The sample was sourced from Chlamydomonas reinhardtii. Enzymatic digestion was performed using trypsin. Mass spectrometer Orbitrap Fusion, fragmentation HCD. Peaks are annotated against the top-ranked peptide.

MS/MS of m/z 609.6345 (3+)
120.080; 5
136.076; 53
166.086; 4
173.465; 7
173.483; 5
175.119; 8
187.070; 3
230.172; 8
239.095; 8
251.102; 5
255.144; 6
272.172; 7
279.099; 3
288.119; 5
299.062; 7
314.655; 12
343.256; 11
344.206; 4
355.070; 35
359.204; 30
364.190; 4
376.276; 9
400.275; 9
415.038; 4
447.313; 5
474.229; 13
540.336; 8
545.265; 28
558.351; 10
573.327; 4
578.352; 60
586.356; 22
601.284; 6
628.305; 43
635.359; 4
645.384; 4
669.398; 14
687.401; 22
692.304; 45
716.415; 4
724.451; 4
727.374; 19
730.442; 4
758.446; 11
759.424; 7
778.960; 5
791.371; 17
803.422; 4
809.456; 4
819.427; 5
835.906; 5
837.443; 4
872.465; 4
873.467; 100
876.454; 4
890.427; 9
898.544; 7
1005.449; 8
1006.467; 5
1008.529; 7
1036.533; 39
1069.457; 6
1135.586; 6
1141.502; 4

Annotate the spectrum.
175.119	y(1)
272.172	y(2)
359.204	y(3)
474.229	y(4)
545.265	y(5)
692.304	y(6)
791.371	y(7)
1069.457	y(9)
343.256	b(1)
400.275	b(2)
586.356	b(3)
687.401	b(4)
758.446	b(5)
873.467	b(6)
1036.533	b(7)
1135.586	b(8)
255.144	y(2)-NH3
628.305	y(6)-CH4SO
727.374	y(7)-CH4SO
669.398	b(4)-H2O
558.351	a(3)
730.442	a(5)
1008.529	a(7)
187.070	internal AD
251.102	internal DY-CO
279.099	internal DY
288.119	internal TAD
136.076	Imm-Y
230.172	tag ion

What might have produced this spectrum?
(tmt)-LGWTADYVM(ox)AN(deam)SPR [99%]